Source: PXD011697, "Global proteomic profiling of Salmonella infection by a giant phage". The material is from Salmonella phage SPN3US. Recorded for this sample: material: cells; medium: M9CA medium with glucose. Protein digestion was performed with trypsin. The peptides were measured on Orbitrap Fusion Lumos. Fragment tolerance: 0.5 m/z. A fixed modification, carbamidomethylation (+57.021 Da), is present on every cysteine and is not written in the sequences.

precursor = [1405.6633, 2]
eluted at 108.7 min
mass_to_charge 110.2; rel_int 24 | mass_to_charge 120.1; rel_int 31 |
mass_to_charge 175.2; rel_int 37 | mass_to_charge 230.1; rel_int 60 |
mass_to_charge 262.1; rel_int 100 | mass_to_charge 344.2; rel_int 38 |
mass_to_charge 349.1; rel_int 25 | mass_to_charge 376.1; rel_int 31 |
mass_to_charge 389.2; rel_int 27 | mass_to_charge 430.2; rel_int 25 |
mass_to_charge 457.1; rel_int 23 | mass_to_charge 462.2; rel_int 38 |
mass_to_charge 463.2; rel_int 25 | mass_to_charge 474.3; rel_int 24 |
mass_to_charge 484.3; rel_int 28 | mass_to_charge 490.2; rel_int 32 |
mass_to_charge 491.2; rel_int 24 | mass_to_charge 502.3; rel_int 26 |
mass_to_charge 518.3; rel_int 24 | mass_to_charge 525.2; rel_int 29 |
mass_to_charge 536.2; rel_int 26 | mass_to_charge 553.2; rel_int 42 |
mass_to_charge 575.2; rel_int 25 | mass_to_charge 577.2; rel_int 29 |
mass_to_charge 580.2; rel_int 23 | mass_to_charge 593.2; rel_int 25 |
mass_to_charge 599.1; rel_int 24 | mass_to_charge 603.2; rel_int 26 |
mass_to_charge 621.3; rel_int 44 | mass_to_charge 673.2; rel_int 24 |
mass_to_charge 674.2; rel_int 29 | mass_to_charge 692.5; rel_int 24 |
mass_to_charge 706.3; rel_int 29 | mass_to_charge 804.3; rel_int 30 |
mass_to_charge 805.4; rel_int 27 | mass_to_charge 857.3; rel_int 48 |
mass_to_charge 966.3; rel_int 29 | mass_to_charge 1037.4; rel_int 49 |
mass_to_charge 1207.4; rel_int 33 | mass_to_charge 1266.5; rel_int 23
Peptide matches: {"GFSNFIDPLSPDELAGLAMESEIDSR": "90%"}
PTMs: none
Theoretical neutral mass: 2809.3116 Da
Precursor mass error: +0.1 ppm
Backbone bonds with an ion: 8 of 25
Precursor neutral mass: 2809.312 Da
Order not shown by the fragments: G1-F5, I6-A15, G16-L17, M19-E20, S21-E22, I23-D24
Interpreted peaks:
120.1  imm. F
175.2  y1
262.1  y2
389.2  b4-NH3
490.2  y4
525.2  a5
536.2  b5-NH3
553.2  b5
706.3  y6
966.3  y8
1037.4  y9
1207.4  y11